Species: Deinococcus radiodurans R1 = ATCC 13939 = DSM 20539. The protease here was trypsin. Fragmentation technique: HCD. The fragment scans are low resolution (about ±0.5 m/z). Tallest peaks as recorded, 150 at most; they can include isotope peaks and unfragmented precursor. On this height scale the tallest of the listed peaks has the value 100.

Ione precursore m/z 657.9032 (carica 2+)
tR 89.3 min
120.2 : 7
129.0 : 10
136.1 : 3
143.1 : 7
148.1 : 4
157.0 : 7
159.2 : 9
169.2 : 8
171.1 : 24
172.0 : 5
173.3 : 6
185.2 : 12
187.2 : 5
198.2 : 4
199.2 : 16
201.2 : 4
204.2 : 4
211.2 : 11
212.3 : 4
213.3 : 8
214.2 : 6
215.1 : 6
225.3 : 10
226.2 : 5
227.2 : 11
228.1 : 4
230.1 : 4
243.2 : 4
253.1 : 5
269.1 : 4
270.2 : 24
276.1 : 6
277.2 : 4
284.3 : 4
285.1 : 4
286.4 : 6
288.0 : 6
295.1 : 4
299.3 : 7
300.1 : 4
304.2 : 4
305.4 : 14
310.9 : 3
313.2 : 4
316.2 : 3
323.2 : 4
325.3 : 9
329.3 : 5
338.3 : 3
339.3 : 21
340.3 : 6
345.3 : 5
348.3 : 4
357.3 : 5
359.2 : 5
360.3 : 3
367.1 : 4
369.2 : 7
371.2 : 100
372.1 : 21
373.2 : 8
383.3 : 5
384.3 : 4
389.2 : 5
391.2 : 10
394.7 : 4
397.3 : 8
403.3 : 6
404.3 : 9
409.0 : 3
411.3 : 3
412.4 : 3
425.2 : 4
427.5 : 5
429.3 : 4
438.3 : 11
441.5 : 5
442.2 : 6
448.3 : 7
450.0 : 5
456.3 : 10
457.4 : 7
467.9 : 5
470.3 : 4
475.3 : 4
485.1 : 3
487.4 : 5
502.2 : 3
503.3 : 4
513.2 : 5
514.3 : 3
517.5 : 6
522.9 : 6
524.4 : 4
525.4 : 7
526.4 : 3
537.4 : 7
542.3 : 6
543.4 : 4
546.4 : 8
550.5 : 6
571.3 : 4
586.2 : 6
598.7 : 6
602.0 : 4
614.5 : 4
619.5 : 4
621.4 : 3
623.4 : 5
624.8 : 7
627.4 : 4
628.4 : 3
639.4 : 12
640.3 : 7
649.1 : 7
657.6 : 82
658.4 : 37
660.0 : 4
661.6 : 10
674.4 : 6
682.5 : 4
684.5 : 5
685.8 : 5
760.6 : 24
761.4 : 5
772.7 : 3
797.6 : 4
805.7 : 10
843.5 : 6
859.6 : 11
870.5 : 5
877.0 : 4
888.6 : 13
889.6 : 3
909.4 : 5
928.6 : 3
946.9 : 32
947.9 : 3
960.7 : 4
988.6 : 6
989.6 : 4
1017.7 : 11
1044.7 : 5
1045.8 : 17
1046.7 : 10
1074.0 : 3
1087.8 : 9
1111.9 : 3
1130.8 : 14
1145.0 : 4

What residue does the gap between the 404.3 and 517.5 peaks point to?
The peaks are 113.2 apart, matching leucine or isoleucine (L/I) with residue mass 113.1.

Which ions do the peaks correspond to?
204.2 is y2 +GK | 305.4 is y3 +T | 404.3 is y4 +V | 517.5 is y5 +I | 661.6 is y7 +GS | 760.6 is y8 +V | 859.6 is y9 +V | 946.9 is y10 +S | 1045.8 is y11 +V | 171.1 is b2 +VA | 270.2 is b3 +V | 456.3 is b5 +VS | 1111.9 is b12 | 438.3 is b5-H2O | 537.4 is b6-H2O | 947.9 is y10 M+1 | 1046.7 is y11 M+1

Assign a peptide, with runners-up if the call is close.
VAVVSVVGSIVTGK
Confidence: firm

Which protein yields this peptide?
Endopeptidase IV-related protein (DR_2096, Q9RSM8), residues 282 to 295.

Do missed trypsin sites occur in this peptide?
Zero.

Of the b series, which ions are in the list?
b2, b3, b5 and b12.

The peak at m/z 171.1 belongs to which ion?
mz=171.1; ion=b2; description=the first 2 residues (VA), charge 1+